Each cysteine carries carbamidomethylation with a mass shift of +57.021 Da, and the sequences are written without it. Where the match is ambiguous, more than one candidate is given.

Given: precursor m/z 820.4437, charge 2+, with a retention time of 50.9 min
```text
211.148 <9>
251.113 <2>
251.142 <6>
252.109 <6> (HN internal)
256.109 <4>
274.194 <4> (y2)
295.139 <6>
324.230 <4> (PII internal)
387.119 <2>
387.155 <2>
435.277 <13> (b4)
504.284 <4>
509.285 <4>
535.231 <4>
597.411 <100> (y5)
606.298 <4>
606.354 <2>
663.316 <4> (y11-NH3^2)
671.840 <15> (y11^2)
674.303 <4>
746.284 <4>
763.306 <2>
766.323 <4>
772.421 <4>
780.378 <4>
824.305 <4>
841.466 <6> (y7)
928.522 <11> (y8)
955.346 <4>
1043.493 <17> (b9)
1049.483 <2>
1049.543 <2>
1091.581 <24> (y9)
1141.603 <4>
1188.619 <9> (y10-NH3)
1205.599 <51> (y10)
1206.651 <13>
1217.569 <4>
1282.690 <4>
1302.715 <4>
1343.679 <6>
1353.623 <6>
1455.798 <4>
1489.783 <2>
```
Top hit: AILHNYSEDPIIVR
Conf.: 90%
Close rivals: none
Mods: none; Chemical formula: C74H118N20O22; Monoisotopic mass: 1638.8730 Da; Mass error: -0.1 ppm; Share of listed intensity explained: 66%; Bond coverage: 7 of 13; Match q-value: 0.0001; Neutral mass: 1638.873 Da

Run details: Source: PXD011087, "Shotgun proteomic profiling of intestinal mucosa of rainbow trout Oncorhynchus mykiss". Biological source: Oncorhynchus mykiss. The sample was digested using trypsin. Mass spectrometer used: TripleTOF 5600.